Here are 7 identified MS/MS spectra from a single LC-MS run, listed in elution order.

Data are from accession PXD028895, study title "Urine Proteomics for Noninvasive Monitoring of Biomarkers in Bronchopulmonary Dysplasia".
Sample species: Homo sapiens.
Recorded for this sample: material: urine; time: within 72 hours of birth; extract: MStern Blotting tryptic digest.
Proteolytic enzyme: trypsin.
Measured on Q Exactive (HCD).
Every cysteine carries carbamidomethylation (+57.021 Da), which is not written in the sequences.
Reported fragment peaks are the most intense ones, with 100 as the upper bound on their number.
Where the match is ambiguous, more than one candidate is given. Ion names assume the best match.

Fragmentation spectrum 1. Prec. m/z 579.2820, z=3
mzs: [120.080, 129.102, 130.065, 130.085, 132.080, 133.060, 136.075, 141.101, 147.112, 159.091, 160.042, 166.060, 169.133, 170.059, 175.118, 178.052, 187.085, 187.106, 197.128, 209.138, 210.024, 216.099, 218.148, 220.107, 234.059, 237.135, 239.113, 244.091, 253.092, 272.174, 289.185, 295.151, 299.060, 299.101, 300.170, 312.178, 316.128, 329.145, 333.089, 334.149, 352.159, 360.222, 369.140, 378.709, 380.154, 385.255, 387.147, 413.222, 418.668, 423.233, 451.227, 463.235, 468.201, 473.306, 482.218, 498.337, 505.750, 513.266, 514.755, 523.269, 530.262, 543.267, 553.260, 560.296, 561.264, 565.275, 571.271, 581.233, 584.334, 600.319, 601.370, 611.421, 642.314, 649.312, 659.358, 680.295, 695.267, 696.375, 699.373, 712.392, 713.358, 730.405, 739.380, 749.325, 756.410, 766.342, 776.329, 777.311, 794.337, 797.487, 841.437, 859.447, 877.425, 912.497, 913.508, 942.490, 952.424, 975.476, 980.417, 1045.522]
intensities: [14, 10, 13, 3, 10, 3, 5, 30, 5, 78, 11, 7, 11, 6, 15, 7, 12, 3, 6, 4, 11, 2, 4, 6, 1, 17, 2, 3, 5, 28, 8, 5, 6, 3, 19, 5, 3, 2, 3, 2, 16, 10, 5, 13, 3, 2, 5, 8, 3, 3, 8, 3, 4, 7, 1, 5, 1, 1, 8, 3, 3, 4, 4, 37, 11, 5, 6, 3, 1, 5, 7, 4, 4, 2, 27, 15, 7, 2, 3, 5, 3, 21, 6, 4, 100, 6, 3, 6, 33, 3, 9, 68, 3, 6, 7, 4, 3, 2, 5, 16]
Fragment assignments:
- imm. F, 120.080
- imm. W, 159.091
- int. PV-CO, 169.133
- y1, 175.118
- int. PV, 197.128
- a2, 209.138
- b2, 237.135
- int. TH, 239.113
- int. HD, 253.092
- y2-NH3, 295.151
- y2, 312.178
- int. DVN, 329.145
- b3-H2O, 334.149
- b3, 352.159
- y6 2+, 378.709
- y3, 413.222
- a4, 423.233
- b4, 451.227
- y7-NH3 2+, 463.235
- y4-NH3, 543.267
- y4, 560.296
- b5, 565.275
- y5, 659.358
- b6, 680.295
- y6-NH3, 739.380
- y6, 756.410
- a7, 766.342
- b7-H2O, 776.329
- b7-NH3, 777.311
- b7, 794.337
- y7, 942.490
- a8, 952.424
- b8, 980.417
Proposed sequence: VHDVNDNWPVFTHR - secure, 99%
Another precursor seems to contribute: LWEEQLAAAK/2 at m/z 579.81, with y1 147.112, y2 218.148, y3 289.185, b2 300.170, y4 360.222, y5 473.306, y7 730.405, y8 859.447, y9 1045.522

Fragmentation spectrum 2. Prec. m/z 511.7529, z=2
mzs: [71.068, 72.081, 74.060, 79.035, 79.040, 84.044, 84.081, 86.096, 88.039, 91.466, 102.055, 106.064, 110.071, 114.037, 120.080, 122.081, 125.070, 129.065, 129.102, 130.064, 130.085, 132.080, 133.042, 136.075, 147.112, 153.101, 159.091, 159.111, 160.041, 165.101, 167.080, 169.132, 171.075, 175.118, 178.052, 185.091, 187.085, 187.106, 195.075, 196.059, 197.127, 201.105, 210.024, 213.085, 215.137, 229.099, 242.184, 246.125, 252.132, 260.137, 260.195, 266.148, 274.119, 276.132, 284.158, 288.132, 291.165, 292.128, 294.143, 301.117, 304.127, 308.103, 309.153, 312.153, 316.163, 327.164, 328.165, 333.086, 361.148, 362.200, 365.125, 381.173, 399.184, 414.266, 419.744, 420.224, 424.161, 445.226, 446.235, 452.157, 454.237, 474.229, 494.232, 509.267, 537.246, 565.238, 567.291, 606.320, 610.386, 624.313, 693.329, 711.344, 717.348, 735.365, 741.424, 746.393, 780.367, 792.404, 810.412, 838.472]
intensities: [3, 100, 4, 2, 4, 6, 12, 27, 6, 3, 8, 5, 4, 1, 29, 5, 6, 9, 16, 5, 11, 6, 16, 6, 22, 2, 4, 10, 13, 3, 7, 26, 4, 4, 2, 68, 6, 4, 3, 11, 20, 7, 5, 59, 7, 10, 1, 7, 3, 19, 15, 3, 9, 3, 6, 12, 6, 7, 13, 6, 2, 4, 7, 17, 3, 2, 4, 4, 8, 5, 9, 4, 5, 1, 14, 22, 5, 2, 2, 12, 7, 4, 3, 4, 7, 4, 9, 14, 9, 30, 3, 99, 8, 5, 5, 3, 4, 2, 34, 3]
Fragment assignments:
- imm. V, 72.081
- imm. K-NH3, 84.081
- imm. L/I, 86.096
- a1, 88.039
- imm. F, 120.080
- y1-H2O, 129.102
- y1-NH3, 130.085
- imm. C(cam), 133.042
- y1, 147.112
- int. VS-CO, 159.111
- int. PV-CO, 169.132
- a2, 185.091
- int. VS, 187.106
- b2-H2O, 195.075
- int. PV, 197.127
- b2, 213.085
- y2-H2O, 242.184
- int. CL-CO, 246.125
- y2, 260.195
- int. CL, 274.119
- a3, 284.158
- int. SGF, 292.128
- b3-H2O, 294.143
- int. FC, 308.103
- b3, 312.153
- int. GFC, 365.125
- b4-H2O, 381.173
- b4, 399.184
- y3, 420.224
- y8-H2O 2+, 445.226
- int. SGFC, 452.157
- y8 2+, 454.237
- y4, 567.291
- y5, 624.313
- y6-H2O, 693.329
- y6, 711.344
- y7-H2O, 792.404
- y7, 810.412
Proposed sequence: DPVSGFCLK - secure, 99%

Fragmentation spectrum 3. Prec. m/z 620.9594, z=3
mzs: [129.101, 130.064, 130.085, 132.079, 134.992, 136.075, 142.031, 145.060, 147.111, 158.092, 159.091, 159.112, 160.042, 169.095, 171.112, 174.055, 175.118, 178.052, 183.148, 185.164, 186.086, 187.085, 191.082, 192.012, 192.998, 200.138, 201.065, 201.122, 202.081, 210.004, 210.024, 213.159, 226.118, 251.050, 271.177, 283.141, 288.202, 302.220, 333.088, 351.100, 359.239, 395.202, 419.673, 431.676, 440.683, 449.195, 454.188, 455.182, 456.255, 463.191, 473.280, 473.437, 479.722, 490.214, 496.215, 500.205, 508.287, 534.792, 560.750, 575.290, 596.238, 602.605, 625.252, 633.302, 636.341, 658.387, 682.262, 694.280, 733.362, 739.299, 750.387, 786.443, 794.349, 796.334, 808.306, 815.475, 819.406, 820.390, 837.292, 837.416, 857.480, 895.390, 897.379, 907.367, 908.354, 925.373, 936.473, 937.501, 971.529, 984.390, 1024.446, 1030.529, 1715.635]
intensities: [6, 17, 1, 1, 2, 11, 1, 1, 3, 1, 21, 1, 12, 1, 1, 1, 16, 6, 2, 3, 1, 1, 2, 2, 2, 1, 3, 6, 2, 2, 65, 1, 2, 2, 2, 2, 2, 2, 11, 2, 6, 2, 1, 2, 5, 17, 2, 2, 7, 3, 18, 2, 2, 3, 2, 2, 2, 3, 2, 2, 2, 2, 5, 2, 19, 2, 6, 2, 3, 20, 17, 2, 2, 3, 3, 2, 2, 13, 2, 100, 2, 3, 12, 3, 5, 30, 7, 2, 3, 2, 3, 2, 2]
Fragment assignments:
- imm. Y, 136.075
- b2, 145.060
- y1-NH3, 158.092
- imm. W, 159.091
- y1, 175.118
- int. NA, 186.086
- int. SN, 202.081
- b3-H2O, 226.118
- y2-NH3, 271.177
- y2, 288.202
- y3, 359.239
- b8-H2O 2+, 454.188
- y4-NH3, 456.255
- b8 2+, 463.191
- y4, 473.280
- b5, 496.215
- b6, 625.252
- y5, 636.341
- y6-NH3, 733.362
- b7, 739.299
- y6, 750.387
- y7-H2O, 819.406
- y7-NH3, 820.390
- y7, 837.416
- a8, 897.379
- b8-H2O, 907.367
- b8-NH3, 908.354
- b8, 925.373
- y8, 936.473
- b9, 1024.446
Proposed sequence: GSVDHENWVSNYNALR - secure, 99%

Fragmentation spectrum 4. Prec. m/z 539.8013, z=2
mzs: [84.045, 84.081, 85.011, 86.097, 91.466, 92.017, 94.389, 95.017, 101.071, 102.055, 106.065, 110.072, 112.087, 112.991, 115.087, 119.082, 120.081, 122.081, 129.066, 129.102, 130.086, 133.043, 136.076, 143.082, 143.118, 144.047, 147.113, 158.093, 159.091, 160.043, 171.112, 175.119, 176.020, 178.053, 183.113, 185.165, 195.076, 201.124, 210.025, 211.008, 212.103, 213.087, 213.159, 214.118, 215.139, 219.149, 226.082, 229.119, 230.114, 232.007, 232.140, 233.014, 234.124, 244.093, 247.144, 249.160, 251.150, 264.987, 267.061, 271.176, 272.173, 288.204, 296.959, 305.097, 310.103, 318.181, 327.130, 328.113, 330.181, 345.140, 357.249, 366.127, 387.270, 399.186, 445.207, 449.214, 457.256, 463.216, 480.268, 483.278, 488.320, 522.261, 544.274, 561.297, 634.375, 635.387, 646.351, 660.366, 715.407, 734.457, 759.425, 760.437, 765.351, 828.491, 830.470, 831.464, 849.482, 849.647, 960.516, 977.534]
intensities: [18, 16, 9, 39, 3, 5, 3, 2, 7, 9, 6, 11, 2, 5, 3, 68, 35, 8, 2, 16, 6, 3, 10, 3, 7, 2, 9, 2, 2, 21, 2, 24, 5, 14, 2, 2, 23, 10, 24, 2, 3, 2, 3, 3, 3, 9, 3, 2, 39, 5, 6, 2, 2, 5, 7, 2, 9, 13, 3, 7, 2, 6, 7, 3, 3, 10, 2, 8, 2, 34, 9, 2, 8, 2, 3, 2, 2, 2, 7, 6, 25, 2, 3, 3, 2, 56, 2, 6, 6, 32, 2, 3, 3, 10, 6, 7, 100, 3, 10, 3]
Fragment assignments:
- imm. Q-NH3, 84.045
- imm. L/I, 86.097
- imm. Q, 101.071
- imm. R-NH3, 112.087
- imm. F, 120.081
- y1-NH3, 158.093
- y1, 175.119
- int. TV-H2O, 183.113
- int. VI-CO, 185.165
- int. TV, 201.124
- b2-H2O, 212.103
- b2-NH3, 213.087
- int. VI, 213.159
- int. VF-CO, 219.149
- b2, 230.114
- int. QD, 244.093
- int. VF, 247.144
- y2-NH3, 271.176
- y2, 288.204
- b3-H2O, 327.130
- b3-NH3, 328.113
- b3, 345.140
- y3, 387.270
- int. DVFT, 463.216
- y8-H2O 2+, 480.268
- y4, 488.320
- y5, 635.387
- y6, 734.457
- y7-H2O, 831.464
- y7, 849.482
- y8-NH3, 960.516
- y8, 977.534
Proposed sequence: TQDVFTVIR - probable, 90%

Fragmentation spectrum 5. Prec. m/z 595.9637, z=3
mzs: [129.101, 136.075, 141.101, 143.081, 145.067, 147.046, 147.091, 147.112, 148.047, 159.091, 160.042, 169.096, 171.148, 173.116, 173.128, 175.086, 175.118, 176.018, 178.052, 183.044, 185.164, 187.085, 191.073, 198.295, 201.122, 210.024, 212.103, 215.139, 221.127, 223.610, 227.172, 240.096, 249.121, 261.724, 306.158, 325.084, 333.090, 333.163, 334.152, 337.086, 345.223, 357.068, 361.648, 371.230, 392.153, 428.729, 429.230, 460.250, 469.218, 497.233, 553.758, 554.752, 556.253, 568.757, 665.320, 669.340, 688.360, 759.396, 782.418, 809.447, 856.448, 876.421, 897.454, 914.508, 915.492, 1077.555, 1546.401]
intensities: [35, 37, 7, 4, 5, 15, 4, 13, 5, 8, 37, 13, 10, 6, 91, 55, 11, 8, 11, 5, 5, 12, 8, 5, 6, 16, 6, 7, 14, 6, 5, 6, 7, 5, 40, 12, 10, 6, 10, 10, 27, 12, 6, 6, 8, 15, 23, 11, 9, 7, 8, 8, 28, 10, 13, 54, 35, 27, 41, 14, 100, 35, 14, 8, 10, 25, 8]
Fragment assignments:
- imm. Y, 136.075
- y3 2+, 173.116
- y1, 175.118
- y3, 345.223
- y7 2+, 428.729
- y6, 759.396
- y7, 856.448
Proposed sequence: VNGMDISNVPHNYAVR - probable, 85%

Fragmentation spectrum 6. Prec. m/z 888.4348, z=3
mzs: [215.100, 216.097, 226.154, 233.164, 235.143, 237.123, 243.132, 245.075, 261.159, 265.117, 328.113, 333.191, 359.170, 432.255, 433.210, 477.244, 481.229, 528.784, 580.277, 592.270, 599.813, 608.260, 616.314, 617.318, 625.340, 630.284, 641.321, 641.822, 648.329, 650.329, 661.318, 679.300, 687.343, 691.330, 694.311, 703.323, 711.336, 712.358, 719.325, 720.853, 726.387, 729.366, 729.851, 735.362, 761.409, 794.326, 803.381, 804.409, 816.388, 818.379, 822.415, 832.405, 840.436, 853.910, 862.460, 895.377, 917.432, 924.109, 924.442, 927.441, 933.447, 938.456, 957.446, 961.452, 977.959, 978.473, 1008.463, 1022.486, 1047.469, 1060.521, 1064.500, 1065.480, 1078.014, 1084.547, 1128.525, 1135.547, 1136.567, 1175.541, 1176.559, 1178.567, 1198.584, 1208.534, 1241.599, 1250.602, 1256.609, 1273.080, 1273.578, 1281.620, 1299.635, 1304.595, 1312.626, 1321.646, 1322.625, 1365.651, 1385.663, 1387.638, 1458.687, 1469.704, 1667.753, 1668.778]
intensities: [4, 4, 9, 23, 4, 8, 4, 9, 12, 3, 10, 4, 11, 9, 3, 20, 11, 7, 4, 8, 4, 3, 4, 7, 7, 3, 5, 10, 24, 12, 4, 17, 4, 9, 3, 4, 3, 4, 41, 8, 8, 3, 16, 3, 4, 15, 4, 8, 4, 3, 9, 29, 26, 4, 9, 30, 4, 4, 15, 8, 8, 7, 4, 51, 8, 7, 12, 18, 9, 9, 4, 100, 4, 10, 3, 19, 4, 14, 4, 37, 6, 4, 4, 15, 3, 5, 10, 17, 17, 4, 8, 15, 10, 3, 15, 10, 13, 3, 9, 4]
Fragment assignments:
- int. TN, 216.097
- a2, 233.164
- b2, 261.159
- y2, 333.191
- int. NPF, 359.170
- y4, 477.244
- y5, 592.270
- b10 2+, 599.813
- b5, 625.340
- b11-H2O 2+, 641.321
- b11-NH3 2+, 641.822
- b11 2+, 650.329
- y6, 679.300
- b6, 726.387
- y7, 794.326
- b7-H2O, 822.415
- b7, 840.436
- y8, 895.377
- y9, 1008.463
- y10-H2O, 1047.469
- y10, 1065.480
- b9, 1084.547
- y11, 1178.567
- b10, 1198.584
- b11-H2O, 1281.620
- b11, 1299.635
Proposed sequence: FIVQHTNPFNTWIGLTDSDGSWK - secure, 99%

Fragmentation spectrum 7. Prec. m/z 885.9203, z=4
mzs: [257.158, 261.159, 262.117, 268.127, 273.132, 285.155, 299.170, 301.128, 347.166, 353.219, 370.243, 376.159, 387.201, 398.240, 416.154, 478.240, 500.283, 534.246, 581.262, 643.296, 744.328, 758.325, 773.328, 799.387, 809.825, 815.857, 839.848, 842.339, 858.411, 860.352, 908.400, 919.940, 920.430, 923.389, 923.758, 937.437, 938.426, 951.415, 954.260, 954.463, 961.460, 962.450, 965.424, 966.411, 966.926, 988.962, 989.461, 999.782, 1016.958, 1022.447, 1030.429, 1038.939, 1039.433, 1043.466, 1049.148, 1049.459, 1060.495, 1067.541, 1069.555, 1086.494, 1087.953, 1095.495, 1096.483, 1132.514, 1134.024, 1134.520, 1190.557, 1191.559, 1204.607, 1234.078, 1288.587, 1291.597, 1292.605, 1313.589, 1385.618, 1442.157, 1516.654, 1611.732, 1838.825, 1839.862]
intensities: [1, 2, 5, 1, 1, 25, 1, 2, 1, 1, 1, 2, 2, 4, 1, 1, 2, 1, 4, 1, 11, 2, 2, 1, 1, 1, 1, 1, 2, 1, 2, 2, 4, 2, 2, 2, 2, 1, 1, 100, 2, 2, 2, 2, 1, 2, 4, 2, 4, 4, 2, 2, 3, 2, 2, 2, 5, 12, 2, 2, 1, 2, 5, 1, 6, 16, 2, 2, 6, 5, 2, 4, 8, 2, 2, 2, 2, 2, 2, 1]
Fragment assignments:
- a3, 257.158
- int. LF, 261.159
- int. FN, 262.117
- b3-NH3, 268.127
- int. NW-CO, 273.132
- b3, 285.155
- int. NW, 301.128
- y3, 347.166
- a4, 370.243
- int. FNN, 376.159
- b4, 398.240
- int. NWD, 416.154
- y5, 581.262
- y6, 744.328
- y16 2+, 919.940
- y8-NH3, 937.437
- y8, 954.463
- y25 3+, 961.460
- y18 2+, 1016.958
- y19 2+, 1060.495
- y9, 1067.541
- y20 2+, 1134.024
- y20 2+ 13C, 1134.520
- y21 2+, 1190.557
- y10, 1204.607
- y22 2+, 1234.078
- y23 2+, 1291.597
Proposed sequence: GQVLFNNWDSIFSGHGGQFNMHIPIYSFDGR - secure, 99%